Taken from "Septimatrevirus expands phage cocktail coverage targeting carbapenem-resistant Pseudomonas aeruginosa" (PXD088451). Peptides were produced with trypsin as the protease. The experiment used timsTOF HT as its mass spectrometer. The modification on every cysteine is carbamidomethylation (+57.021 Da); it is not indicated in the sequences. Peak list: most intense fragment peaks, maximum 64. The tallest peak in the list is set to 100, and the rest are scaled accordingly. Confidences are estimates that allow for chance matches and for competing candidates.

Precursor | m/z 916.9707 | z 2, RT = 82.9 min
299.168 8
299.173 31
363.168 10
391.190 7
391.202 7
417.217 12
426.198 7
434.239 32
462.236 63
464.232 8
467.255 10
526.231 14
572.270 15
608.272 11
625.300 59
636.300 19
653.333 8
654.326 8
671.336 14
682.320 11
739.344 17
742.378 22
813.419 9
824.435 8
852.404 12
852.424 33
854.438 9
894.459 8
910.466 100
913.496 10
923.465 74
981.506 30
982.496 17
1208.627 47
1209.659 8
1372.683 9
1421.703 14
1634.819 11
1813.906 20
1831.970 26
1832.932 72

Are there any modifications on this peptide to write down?
The answer is no.

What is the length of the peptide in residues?
The peptide has 17 residues.

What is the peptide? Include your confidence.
{"AQVYYGGLAPAGLFDYK": "confident, 99%"}

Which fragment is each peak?
y4 572.270; y6 742.378; y7 813.419; y8 910.466; y9 981.506; y12 1208.627; b3 299.173; b4 462.236; b5 625.300; b6 682.320; b7 739.344; b8 852.424; b9 923.465; b5-NH3 608.272; a4 434.239; a6 654.326; a8 824.435; precursor 1832.932; internal QVY 391.202